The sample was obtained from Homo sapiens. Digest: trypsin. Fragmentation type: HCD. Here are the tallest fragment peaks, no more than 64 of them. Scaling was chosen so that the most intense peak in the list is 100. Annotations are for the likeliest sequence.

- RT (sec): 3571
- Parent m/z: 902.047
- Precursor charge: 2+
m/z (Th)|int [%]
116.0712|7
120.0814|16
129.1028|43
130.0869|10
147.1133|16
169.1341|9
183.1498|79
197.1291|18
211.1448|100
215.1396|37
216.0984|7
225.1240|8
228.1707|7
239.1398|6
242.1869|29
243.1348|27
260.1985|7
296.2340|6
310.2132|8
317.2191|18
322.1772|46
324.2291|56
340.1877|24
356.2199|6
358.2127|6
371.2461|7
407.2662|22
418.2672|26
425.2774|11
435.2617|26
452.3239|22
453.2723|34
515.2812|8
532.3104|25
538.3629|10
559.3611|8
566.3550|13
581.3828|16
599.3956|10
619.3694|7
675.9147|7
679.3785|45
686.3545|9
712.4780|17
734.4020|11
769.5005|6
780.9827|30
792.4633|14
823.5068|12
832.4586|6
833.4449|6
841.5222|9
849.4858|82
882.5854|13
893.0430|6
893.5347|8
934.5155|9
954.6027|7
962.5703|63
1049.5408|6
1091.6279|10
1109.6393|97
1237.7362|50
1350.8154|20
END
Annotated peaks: 120.0814 immonium F, 129.1028 y1-H2O, 130.0869 y1-NH3, 147.1133 y1, 183.1498 int. LP-CO, 211.1448 int. LP, 215.1396 a2, 216.0984 int. NT, 225.1240 b2-H2O, 242.1869 y2-H2O, 243.1348 b2, 260.1985 y2, 317.2191 y3, 322.1772 b3-H2O, 324.2291 int. LPL, 340.1877 b3, 418.2672 y4, 425.2774 a4, 435.2617 b4-H2O, 452.3239 int. PLLK, 453.2723 b4, 515.2812 y5-NH3, 532.3104 y5, 538.3629 a5, 566.3550 b5, 599.3956 int. PLLKF, 619.3694 y11^2, 675.9147 y12^2, 679.3785 y6, 712.4780 int. PLLKFL, 780.9827 y14^2, 792.4633 y7, 823.5068 b7-H2O, 832.4586 y8-NH3, 841.5222 b7, 849.4858 y8, 893.0430 precursor-H2O^2, 893.5347 precursor-NH3^2, 954.6027 b8, 962.5703 y9, 1091.6279 y10-H2O, 1109.6393 y10, 1237.7362 y11, 1350.8154 y12
Likeliest peptide: ELPLLKFLGIFNTGLK
Chance of being right: 99%
Modified residues: none
Formula: C88H143N19O21
Calculated monoisotopic mass: 1802.0706 Da
Explained intensity: 87%
Cleavages seen: 14 of 15
Neutral mass: 1802.079 Da